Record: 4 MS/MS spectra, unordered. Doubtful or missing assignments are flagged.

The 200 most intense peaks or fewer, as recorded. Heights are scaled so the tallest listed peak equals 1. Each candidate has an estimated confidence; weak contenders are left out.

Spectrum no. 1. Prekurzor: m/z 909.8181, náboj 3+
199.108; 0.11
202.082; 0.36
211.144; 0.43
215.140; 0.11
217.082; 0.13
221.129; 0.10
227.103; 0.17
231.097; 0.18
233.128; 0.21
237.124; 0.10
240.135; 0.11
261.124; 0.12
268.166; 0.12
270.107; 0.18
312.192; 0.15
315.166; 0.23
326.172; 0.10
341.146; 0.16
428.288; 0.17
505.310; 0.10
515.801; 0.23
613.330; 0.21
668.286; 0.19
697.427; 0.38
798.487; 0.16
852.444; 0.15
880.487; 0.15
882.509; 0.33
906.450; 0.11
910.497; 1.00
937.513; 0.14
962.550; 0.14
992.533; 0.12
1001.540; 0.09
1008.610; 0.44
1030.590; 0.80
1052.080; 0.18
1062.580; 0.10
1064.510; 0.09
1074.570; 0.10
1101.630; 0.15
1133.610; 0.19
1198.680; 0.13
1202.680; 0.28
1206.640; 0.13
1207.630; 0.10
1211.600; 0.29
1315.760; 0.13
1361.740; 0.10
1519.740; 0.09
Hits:
1) SNLFYTQIGEIVYHVAAVGVIYNR via the M+1 peak, probability 60%
2) SNLFYTQ(+0.98)IGEIVYHVAAVGVIYNR, probability 10%
Deamidation and a 13C precursor both add about 1 Da.
Neutral mass: 2726.432 Da (M+1 peak)
Peak assignments, assuming the first: 962.550 is y9; 1198.680 is y11; 1361.740 is y12; 880.487 is y16^2; 1206.640 is y21^2; 202.082 is b2; 315.166 is b3; 992.533 is y18-NH3^2

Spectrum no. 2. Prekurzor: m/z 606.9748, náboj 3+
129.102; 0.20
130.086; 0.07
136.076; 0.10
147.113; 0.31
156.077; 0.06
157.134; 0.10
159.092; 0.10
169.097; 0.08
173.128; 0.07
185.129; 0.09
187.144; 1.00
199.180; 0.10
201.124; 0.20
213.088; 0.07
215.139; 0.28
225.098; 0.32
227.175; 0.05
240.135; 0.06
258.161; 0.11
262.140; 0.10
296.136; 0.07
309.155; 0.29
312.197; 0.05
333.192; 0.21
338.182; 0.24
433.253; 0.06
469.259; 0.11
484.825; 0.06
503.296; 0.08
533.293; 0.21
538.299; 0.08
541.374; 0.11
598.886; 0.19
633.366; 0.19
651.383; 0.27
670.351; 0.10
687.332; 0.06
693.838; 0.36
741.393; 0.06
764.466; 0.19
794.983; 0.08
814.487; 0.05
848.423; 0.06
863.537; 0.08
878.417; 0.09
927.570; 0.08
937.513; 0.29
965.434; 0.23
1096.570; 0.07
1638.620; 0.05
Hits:
1) TIFAPPNISDMEAVWK, probability 99%
Backbone bonds with an ion: 8 of 15
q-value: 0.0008
Protein: Vesicle-associated membrane protein-associated protein A (Vapa, Q9WV55)
Taxon: Mus musculus
Neutral mass: 1817.903 Da
Peak assignments: 147.113 is y1; 333.192 is y2; 503.296 is y4; 878.417 is y7; 965.434 is y8; 693.838 is y12^2; 215.139 is b2; 741.393 is b7; 129.102 is y1-H2O; 130.086 is y1-NH3; 187.144 is a2; 309.155 is int. PPN; 159.092 is immonium W

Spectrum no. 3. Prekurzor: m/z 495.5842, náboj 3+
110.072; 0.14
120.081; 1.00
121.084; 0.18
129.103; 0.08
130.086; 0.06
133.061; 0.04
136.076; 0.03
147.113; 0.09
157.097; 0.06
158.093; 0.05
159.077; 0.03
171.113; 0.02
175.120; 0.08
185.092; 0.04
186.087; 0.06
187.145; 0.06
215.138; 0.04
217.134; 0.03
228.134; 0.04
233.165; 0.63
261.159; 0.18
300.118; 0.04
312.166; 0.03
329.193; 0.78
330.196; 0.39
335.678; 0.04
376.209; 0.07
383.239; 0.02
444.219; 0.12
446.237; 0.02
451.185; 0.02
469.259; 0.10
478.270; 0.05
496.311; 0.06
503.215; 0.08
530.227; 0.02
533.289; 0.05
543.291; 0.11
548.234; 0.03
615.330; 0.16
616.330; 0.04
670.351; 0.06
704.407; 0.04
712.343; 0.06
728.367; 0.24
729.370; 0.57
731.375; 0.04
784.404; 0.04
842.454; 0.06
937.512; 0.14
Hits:
1) PSDFTPAVHASLDK, probability 90%
Backbone bonds with an ion: 6 of 13
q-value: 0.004
Protein: Hemoglobin subunit alpha (HBA, P01966)
Taxon: Bos taurus
Neutral mass: 1483.731 Da
Peak assignments: 147.113 is y1; 533.289 is y5; 670.351 is y6; 335.678 is y6^2; 937.512 is y9; 469.259 is y9^2; 185.092 is b2; 300.118 is b3; 548.234 is b5; 129.103 is y1-H2O; 130.086 is y1-NH3; 376.209 is y7-H2O^2; 530.227 is b5-H2O; 157.097 is a2; 451.185 is int. SDFT; 110.072 is immonium H; 120.081 is immonium F; 121.084 is immonium F isotope

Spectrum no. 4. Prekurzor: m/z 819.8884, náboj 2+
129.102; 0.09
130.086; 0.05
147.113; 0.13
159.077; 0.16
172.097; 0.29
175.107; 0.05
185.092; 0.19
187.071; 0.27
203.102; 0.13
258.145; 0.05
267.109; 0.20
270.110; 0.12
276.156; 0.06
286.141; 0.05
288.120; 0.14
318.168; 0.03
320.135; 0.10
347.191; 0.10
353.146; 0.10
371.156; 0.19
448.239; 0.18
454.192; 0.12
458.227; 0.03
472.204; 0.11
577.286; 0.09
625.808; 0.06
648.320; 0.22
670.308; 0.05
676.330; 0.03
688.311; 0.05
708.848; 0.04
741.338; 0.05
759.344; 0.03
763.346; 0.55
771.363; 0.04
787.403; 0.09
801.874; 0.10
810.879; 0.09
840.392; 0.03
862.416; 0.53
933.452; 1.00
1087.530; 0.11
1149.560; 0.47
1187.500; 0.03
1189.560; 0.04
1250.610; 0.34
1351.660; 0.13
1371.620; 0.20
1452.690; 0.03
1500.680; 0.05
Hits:
1) GAAAPSAPHWNETAEK via the M+2 peak, probability 65%
Neutral mass: 1637.762 Da (M+2 peak)
Peak assignments: 147.113 is y1; 276.156 is y2; 347.191 is y3; 448.239 is y4; 577.286 is y5; 1189.560 is b12; 129.102 is y1-H2O; 130.086 is y1-NH3; 258.145 is y2-H2O

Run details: The sample was prepared from Mus musculus. The enzyme used for digestion was trypsin. The instrument was Q Exactive.